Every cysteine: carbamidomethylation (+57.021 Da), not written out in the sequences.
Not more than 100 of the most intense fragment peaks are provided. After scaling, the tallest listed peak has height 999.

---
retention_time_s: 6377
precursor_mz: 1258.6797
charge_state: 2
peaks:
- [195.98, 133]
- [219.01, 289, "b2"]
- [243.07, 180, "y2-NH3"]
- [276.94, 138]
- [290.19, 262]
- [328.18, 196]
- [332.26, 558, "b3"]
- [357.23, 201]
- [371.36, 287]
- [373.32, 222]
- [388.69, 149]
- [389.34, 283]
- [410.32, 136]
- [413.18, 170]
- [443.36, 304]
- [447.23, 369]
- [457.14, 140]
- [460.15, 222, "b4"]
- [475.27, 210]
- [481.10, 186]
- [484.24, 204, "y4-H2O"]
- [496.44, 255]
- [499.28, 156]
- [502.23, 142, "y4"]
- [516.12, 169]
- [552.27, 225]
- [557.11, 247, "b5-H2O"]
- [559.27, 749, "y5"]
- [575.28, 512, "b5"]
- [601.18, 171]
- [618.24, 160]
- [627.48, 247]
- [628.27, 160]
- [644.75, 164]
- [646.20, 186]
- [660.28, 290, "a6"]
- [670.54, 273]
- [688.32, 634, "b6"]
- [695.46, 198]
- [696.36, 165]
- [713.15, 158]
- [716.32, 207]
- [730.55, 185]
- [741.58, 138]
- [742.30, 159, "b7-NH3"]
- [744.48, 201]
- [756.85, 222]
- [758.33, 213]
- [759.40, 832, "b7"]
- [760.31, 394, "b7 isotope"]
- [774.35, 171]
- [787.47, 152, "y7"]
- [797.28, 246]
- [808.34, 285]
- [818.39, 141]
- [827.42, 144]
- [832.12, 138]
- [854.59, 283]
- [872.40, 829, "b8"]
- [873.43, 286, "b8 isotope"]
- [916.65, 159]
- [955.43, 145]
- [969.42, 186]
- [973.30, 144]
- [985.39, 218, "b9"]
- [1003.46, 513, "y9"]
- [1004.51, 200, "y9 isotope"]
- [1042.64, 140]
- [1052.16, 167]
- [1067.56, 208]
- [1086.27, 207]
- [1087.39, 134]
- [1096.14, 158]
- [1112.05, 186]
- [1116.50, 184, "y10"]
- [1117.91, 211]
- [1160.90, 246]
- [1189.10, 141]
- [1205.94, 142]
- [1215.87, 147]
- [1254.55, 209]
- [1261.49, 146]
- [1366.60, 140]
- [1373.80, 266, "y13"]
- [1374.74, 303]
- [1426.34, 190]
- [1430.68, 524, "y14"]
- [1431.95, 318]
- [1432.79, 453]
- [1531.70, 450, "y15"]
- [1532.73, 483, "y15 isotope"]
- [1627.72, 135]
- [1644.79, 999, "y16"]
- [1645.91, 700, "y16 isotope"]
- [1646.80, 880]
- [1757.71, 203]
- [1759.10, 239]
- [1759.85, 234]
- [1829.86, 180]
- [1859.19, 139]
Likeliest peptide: AM(ox)LQDIAILTGGTVISEEVGLELK
Confidence: 99%
Lower-ranked matches: -
Mods: oxidation on M2
Explained intensity: 43%
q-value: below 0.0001
Source protein: Chaperonin GroEL (groEL, D6GT67)
Residues: 285-308
Measured neutral mass: 2515.345 Da
Stretches of unproven order: A1-M2, G12-V14, S16-E17, E18-V19, L21-K24

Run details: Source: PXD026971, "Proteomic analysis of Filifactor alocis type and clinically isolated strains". This sample is of Filifactor alocis origin. Sample details: material: cells; medium: fastidious anaerobe agar; time: 3 days; extract: tryptic digest (PreOmics iST). Proteolytic enzyme: trypsin. MS instrument: Orbitrap Fusion | fragmentation: HCD. Low-resolution MS/MS; allow 0.5 m/z on fragment masses.